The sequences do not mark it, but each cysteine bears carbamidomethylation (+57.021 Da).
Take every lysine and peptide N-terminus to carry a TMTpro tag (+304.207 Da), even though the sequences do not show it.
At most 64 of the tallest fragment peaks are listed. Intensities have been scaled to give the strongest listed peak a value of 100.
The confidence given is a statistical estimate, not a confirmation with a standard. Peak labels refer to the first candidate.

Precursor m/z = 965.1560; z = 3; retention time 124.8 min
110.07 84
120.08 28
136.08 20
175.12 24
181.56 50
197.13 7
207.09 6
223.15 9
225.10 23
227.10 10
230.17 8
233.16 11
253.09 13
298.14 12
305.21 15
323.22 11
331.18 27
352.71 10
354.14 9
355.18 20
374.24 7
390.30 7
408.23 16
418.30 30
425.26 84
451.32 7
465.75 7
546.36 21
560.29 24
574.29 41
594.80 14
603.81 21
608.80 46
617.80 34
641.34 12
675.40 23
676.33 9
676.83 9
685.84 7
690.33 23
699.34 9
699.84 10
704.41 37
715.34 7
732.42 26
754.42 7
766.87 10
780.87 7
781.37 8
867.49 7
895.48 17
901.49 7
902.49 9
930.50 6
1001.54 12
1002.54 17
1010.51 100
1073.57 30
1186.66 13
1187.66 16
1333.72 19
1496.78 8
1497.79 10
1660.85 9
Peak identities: [(175.12, "y1"), (425.26, "y3"), (641.34, "y5"), (754.42, "y6"), (901.49, "y7"), (1002.54, "y8"), (1073.57, "y9"), (1186.66, "y10"), (1333.72, "y11"), (1496.78, "y12"), (418.30, "b1"), (546.36, "b2"), (675.40, "b3"), (732.42, "b4"), (895.48, "b5"), (1010.51, "b6"), (574.29, "b7^2+"), (617.80, "b8^2+"), (699.34, "b9^2+"), (780.87, "b10^2+"), (408.23, "y3-NH3"), (608.80, "b8-H2O^2+"), (690.33, "b9-H2O^2+"), (390.30, "a1"), (867.49, "a5"), (207.09, "int HS-H2O"), (225.10, "int HS"), (253.09, "int DH"), (354.14, "int TDH"), (110.07, "immonium H"), (120.08, "immonium F"), (136.08, "immonium Y"), (305.21, "tag ion"), (699.84, "b9^2+ isotope"), (781.37, "b10^2+ isotope"), (1187.66, "y10 isotope"), (1497.79, "y12 isotope")]
ID: LQEGYDHSYYFIATFITDHIR
Chance of being right: 99%
Alternatives: none found
Modified residues: only the fixed ones
Monoisotopic mass: 2892.4407 Da
Intensity explained: 70%
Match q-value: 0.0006
Source protein: S-formylglutathione hydrolase (ESD, P10768)
Organism: Homo sapiens
Measured neutral mass: 2892.446 Da
Residues whose order the peaks leave open: T17-D18, H19-I20

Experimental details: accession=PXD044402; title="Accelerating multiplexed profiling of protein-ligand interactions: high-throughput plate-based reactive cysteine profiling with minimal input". Derived from Homo sapiens. The sample: strain: HEK293T; material: cell lysate; extract: DBIA-labelled cysteine peptides, streptavidin enrichment. Protease: trypsin. Mass spectrometer Orbitrap Eclipse, fragmentation HCD.